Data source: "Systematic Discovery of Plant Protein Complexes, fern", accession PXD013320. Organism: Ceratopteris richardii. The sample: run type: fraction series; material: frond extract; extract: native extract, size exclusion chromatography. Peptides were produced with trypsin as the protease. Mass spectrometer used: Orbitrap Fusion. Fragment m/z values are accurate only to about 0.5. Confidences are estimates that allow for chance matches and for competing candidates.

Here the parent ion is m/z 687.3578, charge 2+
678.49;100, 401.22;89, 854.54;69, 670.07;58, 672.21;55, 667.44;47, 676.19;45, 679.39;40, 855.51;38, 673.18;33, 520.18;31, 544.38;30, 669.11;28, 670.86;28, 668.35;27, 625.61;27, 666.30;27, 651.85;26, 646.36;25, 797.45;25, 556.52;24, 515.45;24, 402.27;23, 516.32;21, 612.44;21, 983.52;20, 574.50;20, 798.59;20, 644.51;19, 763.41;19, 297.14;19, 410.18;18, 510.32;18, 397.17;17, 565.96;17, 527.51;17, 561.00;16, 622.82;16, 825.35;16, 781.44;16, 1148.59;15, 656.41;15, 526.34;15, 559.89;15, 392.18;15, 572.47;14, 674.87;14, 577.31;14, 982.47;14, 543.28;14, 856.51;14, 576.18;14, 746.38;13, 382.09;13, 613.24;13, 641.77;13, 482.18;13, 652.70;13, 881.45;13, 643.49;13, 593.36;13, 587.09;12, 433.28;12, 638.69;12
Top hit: FDEQGLPADLLR
ID confidence: 0.99
PTMs: none
Error: +1.7 ppm
Bonds covered: 6 of 11
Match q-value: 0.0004
Organism: Ceratopteris richardii
Residues whose order the peaks leave open: F1-D2, L6-A8, L10-R12
What each peak is: 392.18 (b3+), 401.22 (y3+), 402.27 (y3+ 13C), 516.32 (y4+), 520.18 (b4+), 556.52 (y10++), 577.31 (b5+), 672.21 (b6-H2O+), 678.49 (precursor-H2O++), 797.45 (y7+), 854.54 (y8+), 855.51 (y8+ 13C), 982.47 (y9+)